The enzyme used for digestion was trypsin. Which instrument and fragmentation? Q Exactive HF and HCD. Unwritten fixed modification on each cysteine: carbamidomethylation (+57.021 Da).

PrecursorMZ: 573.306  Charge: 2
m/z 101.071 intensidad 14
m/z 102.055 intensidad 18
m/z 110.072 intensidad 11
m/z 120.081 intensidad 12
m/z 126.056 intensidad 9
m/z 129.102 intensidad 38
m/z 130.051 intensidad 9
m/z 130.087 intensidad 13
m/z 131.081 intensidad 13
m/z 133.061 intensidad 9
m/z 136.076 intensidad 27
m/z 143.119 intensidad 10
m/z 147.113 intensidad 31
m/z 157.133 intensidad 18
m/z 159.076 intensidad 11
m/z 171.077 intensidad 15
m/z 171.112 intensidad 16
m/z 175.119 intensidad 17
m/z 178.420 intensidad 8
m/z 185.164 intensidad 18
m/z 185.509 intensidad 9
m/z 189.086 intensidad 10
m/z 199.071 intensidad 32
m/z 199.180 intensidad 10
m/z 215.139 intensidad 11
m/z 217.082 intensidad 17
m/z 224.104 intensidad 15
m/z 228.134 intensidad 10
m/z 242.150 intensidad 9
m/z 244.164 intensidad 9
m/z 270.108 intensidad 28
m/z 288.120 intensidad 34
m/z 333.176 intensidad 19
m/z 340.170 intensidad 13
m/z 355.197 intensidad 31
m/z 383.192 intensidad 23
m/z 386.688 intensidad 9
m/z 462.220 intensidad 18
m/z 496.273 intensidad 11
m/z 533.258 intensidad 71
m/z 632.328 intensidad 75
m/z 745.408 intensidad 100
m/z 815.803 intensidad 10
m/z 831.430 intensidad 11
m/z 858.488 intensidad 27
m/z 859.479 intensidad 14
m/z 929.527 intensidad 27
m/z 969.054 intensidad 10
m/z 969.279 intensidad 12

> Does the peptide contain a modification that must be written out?
No.

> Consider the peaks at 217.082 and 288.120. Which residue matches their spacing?
A difference of 71.038 is observed; it matches alanine (A), residue mass 71.037.

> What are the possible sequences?
  ESAILVAEGEK - 0.99

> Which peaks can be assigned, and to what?
102.06	a1
129.10	y1-H2O
130.09	y1-NH3
131.08	int. SA-CO
143.12	int. VA-CO
147.11	y1
159.08	int. SA
171.11	int. VA
189.09	a2
199.07	b2-H2O
217.08	b2
270.11	b3-H2O
288.12	b3
333.18	y3
383.19	b4-H2O
462.22	y4
496.27	b5-H2O
533.26	y5
632.33	y6
745.41	y7
858.49	y8
929.53	y9